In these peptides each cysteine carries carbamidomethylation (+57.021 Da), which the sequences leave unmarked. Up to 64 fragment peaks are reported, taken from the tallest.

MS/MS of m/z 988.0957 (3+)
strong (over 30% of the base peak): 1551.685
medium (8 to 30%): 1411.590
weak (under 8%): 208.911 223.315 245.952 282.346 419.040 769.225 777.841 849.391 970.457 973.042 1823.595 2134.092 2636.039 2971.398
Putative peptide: GMYRWTDGSPVDWTHWWNGEPNDR (0.60); else something unlisted (0.40)
Observed mass: 2961.265 Da
Peak annotations:
- b13, 1551.685
- y11, 1411.590

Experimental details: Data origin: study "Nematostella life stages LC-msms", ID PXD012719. In terms of species, the sample is from Nematostella vectensis. The proteins had been digested by trypsin. The mass spectrometer used for acquisition was Q Exactive. Where isotope peaks gave a fragment's charge, it was converted to its singly charged m/z.